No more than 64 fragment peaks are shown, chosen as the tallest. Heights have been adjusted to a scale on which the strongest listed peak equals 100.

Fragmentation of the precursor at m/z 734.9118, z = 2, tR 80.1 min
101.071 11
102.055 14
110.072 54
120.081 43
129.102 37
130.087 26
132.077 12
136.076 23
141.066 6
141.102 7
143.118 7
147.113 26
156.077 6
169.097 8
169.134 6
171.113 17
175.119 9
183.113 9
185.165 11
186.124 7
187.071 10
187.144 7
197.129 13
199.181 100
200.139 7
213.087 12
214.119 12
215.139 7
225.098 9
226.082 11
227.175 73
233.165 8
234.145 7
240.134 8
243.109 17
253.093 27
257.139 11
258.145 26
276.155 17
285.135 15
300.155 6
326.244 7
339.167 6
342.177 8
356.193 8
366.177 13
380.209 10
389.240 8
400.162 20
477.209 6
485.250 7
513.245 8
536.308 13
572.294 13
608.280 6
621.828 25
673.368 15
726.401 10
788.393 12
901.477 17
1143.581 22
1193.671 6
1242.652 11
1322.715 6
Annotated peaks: imm. Q at 101.071; imm. E at 102.055; imm. H at 110.072; imm. F at 120.081; y(1)-H2O at 129.102; y(1)-NH3 at 130.087; y(1) at 147.113; int VN-CO at 186.124; a(2) at 199.181; int VN at 214.119; int DH-CO at 225.098; b(2) at 227.175; int NQ at 243.109; int DH at 253.093; int HF-CO at 257.139; y(2)-H2O at 258.145; y(2) at 276.155; int HF at 285.135; b(3) at 326.244; int VNQ at 342.177; int NQL at 356.193; int LDH at 366.177; y(3) at 389.240; int DHF at 400.162; int LDHF at 513.245; y(4) at 536.308; y(9)^2 at 572.294; y(10)^2 at 621.828; y(5) at 673.368; p-NH3^2 at 726.401; y(6) at 788.393; y(7) at 901.477; y(9) at 1143.581; b(10) at 1193.671; y(10) at 1242.652; b(11) at 1322.715
Leading candidate: LLVNQLDHFIEK
Probability correct: 0.99
Formula: C68H109N17O19; Precursor error: +0.3 ppm; Share of listed intensity explained: 75%; Bonds covered: 9 of 11; From protein: BMA-SPP-10 (bma-spp-10, A0A1U7F3L5); Residues: 87-98; Neutral mass: 1467.809 Da

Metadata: The biological source of the sample is Brugia malayi. Digestion enzyme: trypsin. The peptide ions were fragmented by HCD; the mass spectrometer was Q Exactive.